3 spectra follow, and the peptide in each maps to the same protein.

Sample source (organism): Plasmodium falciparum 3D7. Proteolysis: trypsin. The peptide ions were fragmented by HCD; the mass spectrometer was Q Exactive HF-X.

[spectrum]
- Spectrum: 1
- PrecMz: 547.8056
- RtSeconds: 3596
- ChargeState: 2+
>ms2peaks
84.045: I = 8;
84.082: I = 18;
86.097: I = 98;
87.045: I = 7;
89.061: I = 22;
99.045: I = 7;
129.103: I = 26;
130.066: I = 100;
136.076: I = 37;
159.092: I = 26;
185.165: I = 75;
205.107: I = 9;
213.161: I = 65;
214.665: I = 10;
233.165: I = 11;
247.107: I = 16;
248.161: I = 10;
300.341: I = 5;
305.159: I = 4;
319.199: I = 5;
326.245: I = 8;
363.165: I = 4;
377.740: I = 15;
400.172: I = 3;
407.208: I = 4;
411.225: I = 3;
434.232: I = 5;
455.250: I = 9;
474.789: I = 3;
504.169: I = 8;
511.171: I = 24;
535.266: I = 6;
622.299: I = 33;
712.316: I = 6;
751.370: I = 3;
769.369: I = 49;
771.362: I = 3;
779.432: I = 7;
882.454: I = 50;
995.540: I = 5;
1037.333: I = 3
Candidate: VLLFSQMTR
ID confidence: confident
Fragment assignments:
84.045 → immonium Q-17
86.097 → immonium L/I
185.165 → a2
213.161 → b2
326.245 → b3
363.165 → internal FSQ
407.208 → y3
535.266 → y4
622.299 → y5
769.369 → y6
882.454 → y7
995.540 → y8

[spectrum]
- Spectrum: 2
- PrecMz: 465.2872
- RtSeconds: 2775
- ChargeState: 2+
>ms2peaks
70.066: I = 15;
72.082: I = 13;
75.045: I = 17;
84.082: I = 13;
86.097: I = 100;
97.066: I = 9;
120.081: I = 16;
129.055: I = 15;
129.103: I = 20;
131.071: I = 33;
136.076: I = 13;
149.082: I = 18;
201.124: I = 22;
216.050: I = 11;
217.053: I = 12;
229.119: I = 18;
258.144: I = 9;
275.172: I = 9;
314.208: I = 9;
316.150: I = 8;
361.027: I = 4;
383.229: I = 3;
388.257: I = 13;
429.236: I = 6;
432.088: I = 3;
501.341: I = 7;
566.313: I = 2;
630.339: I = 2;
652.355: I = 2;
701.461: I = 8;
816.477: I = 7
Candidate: LDSLIIQK
ID confidence: confident
Fragment assignments:
84.082 → immonium K-17
86.097 → immonium L/I
129.103 → y1-18
201.124 → a2
229.119 → b2
258.144 → y2-17
275.172 → y2
314.208 → internal SLI
316.150 → b3
388.257 → y3
429.236 → b4
501.341 → y4
701.461 → y6

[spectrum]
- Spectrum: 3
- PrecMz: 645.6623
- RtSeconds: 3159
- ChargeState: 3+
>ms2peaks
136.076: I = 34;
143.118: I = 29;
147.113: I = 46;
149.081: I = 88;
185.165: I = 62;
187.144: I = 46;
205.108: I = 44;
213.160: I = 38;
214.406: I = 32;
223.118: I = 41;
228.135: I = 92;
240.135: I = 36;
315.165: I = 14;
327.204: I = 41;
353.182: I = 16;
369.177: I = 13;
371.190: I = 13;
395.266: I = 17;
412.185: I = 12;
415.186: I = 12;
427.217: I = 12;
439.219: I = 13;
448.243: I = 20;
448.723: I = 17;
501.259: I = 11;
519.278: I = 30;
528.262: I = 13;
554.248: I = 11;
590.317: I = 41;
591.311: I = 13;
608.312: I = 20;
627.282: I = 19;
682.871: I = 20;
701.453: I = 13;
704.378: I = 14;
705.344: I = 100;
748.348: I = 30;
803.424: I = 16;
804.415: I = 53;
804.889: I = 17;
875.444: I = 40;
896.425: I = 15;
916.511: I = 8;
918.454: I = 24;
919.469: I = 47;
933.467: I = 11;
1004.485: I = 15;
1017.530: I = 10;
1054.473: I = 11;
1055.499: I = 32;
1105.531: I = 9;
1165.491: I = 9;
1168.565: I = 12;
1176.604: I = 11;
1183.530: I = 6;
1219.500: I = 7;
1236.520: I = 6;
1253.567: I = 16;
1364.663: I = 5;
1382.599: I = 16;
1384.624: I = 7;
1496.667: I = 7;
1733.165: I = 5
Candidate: INVLIEAQNEEKDYEK
ID confidence: confident
Fragment assignments:
136.076 → immonium Y
147.113 → y1
228.135 → b2
327.204 → b3
439.219 → y3
554.248 → y4
627.282 → y10^2
748.348 → y12^2
804.889 → y13^2
1054.473 → y8
1165.491 → y9-17
1253.567 → y10
1382.599 → y11

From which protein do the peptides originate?
Chromatin remodeling protein (PF3D7_1104200, Q8IIW0).

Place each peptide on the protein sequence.
VLLFSQMTR (645-653), LDSLIIQK (770-777), INVLIEAQNEEKDYEK (995-1010).

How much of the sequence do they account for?
The peptides include 33 of the 1426 residues of the protein (2%).